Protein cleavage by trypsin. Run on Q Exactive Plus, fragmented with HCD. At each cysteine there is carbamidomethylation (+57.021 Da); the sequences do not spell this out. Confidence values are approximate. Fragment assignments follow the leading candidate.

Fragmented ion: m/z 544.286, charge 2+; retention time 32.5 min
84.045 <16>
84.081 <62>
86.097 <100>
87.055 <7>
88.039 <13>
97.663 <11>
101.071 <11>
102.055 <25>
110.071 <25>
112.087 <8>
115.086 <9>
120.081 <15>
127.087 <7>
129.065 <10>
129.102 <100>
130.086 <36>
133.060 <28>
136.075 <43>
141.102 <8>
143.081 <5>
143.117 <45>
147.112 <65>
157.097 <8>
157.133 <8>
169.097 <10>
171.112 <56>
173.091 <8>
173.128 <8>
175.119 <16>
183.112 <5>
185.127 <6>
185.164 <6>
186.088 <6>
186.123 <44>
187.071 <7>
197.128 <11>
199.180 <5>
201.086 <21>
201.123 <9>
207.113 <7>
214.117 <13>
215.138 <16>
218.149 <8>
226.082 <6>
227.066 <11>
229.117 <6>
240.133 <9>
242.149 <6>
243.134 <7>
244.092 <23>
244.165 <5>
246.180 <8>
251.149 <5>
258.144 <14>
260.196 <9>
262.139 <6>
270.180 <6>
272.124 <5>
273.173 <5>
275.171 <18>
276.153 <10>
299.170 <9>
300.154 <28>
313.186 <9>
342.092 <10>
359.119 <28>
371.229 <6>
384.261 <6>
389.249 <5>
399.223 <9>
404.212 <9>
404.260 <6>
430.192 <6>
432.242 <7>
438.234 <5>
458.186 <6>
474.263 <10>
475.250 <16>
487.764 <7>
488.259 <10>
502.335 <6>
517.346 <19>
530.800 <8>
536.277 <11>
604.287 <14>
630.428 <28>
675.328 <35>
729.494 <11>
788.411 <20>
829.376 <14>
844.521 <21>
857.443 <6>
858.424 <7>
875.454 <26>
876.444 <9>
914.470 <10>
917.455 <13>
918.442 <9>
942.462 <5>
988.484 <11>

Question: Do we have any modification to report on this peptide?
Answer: Yes, it is modified: deamidation on Q6.

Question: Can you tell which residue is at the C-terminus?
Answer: K (lysine).

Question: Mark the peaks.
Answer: {"imm. E-H2O": 84.045, "imm. K-NH3": 84.081, "imm. L/I": 86.097, "imm. E": 102.055, "y1-H2O": 129.102, "y1-NH3": 130.086, "a2": 143.117, "y1": 147.112, "b2": 171.112, "y2-NH3": 201.123, "y2": 218.149, "y3-NH3": 258.144, "internal AQ[Deamidated]A": 272.124, "y3": 275.171, "b3": 300.154, "y4": 404.212, "y5": 475.250, "y6": 604.287, "y7": 675.328, "y8": 788.411, "y9": 917.455, "y10": 988.484}

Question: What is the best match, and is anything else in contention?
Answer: VAEIAQ[Deamidated]AEGAK
Certainty: 0.99

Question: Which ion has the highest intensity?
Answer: The peak at m/z 86.097 comes from imm. L/I, that is, the immonium ion of leucine or isoleucine.

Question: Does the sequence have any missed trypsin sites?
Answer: Zero.

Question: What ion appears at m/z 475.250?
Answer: The m/z 475.250 peak is y5, meaning the last 5 residues (AEGAK), charge 1+.